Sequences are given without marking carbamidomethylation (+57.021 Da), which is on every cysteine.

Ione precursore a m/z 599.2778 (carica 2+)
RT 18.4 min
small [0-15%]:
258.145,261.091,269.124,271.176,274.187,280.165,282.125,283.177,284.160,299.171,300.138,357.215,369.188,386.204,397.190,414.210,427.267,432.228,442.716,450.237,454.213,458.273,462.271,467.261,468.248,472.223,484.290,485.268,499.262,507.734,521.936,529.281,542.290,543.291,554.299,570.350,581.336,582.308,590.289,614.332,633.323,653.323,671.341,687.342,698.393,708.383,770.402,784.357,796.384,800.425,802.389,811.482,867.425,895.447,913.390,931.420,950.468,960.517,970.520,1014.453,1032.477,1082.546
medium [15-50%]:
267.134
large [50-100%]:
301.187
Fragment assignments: 267.134 y2; 258.145 b2; 357.215 b3; 485.268 b4; 542.290 b5; 671.341 b6; 802.389 b7; 931.420 b8; 1032.477 b9; 467.261 b4-H2O; 468.248 b4-NH3; 653.323 b6-H2O; 784.357 b7-H2O; 913.390 b8-H2O; 1014.453 b9-H2O; 507.734 b9-H2O++
Matches:
- EKVQGEMETF (0.99)
PTMs: none
Molecular formula: C51H80N12O19S
Monoisotopic mass: 1196.5383 Da
Precursor mass error: +2.3 ppm
Bond coverage: 8 of 9
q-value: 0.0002
Protein: Uncharacterized protein (MXAN_2455, Q1D9J7)
Location: 61-70
Observed mass: 1196.541 Da
Peptide ends: one end was not made by the enzyme
Stretches of unproven order: E1-K2

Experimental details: Organism: Myxococcus xanthus DK 1622. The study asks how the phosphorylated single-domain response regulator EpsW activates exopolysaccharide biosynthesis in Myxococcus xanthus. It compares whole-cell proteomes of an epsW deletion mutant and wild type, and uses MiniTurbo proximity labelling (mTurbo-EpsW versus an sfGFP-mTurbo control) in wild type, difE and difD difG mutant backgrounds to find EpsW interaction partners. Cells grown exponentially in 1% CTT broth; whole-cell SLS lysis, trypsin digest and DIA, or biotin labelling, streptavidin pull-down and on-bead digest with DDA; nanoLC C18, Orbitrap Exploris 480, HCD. Experimental condition: strain: DK1622 background; material: cells. Digestion protease: trypsin. Instrument used: Orbitrap Exploris 480. Fragmentation used: HCD.